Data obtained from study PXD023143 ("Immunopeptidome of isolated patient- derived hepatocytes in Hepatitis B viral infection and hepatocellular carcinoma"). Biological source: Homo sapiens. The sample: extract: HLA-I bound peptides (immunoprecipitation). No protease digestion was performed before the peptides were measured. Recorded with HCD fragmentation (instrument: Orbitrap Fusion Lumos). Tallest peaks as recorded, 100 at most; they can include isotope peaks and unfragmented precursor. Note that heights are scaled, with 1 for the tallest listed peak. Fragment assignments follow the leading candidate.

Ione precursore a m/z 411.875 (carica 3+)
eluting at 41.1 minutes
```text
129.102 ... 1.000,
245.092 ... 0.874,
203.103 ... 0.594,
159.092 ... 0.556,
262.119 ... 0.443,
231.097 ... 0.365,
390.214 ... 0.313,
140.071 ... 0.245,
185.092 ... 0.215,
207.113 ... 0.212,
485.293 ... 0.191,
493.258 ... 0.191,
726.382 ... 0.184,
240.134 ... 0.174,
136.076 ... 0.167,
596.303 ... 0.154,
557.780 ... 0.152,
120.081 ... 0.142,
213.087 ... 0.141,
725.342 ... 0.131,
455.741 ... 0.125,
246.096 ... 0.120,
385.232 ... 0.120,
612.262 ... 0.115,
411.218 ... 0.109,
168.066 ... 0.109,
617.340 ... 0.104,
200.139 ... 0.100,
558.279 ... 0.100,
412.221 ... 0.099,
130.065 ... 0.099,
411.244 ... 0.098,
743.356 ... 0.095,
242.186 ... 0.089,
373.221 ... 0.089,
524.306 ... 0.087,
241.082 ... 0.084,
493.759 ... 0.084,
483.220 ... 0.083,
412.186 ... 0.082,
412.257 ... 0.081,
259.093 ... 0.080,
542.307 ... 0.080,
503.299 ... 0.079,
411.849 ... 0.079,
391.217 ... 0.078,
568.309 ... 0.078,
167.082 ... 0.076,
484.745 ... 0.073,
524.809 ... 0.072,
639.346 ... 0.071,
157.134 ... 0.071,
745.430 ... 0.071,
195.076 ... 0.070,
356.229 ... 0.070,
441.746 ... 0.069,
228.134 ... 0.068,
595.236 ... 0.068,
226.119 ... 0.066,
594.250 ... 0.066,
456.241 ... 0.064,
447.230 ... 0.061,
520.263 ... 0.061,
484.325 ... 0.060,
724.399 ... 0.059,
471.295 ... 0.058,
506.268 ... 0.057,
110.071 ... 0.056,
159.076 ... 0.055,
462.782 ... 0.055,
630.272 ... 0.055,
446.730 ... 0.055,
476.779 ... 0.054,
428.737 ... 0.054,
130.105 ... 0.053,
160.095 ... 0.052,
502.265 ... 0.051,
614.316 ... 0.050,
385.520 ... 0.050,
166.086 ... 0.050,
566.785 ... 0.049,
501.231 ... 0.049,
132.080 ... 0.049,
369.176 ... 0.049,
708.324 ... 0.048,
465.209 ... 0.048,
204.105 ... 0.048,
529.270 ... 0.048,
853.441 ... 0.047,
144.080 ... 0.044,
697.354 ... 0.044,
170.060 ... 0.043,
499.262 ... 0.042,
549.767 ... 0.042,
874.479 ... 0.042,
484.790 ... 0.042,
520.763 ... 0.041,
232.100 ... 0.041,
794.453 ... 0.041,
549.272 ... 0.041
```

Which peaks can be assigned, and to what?
203.10	a(2)
159.09	imm(W)
262.12	y(2)
231.10	b(2)
390.21	y(3)
493.26	y(8)-H2O^2
557.78	y(9)-H2O^2
213.09	b(2)-H2O
617.34	y(5)
558.28	y(9)-H2O^2+i
373.22	y(6)^2
493.76	y(8)-H2O^2+i
542.31	NIKW internal
503.30	y(4)
391.22	y(3)+i
745.43	y(6)
356.23	KNI internal
484.33	KNIK internal
428.74	y(7)-H2O^2
160.10	imm(W)+i
502.27	y(8)^2
566.79	y(9)^2
501.23	EEKN internal
204.11	a(2)+i
874.48	y(7)
232.10	b(2)+i

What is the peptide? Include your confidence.
TEEEKNIKWG - 99%

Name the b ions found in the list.
b2.

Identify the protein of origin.
Elongation factor Tu, mitochondrial (TUFM, P49411), residues 446 to 455.

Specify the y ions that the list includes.
y2, y3, y4, y5, y6, y7, y8 and y9.

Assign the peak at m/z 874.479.
Identity of m/z 874.479: y(7) - the last 7 residues (EKNIKWG), charge 1+.